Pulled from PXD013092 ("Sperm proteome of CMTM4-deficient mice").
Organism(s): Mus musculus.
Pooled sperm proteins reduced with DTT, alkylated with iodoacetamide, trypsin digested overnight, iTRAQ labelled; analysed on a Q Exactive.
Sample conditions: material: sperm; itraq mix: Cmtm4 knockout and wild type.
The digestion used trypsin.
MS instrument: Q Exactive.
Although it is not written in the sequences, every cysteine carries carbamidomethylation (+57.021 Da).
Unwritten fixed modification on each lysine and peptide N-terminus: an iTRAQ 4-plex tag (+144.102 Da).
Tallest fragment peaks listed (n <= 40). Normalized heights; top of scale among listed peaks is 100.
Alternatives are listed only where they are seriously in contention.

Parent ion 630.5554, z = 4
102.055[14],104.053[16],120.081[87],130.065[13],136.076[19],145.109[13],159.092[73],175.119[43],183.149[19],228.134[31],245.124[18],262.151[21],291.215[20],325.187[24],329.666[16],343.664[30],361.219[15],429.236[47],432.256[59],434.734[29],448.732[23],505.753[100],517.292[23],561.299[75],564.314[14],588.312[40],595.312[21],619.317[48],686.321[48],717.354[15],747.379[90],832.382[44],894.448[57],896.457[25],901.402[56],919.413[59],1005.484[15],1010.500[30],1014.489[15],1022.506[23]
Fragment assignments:
175.119 → y1+ +R
262.151 → y2+ +S
361.219 → y3+ +V
432.256 → y4+ +A
561.299 → y5+ +E
747.379 → y6+ +W
894.448 → y7+ +F
1022.506 → y8+ +Q
429.236 → b2+ +FH
686.321 → b4+ +PC
343.664 → b4++
896.457 → b6+ +PI
448.732 → b6++
1010.500 → b7+ +N
505.753 → b7++
619.317 → b9++ +LN
245.124 → y2-NH3+
1005.484 → y8-NH3+
228.134 → int IN
325.187 → int PIN
102.055 → Imm-E
104.053 → Imm-M
120.081 → Imm-F
159.092 → Imm-W
145.109 → tag ion
Proposed peptides: {"FHPCPINLNMEQFWEAVSR": "99%"}
Intensity explained: 72%
Taxon: Mus musculus
Observed mass: 2518.192 Da
Residues whose order the peaks leave open: F1-H2, P3-C4, P5-I6, L8-N9, M10-E11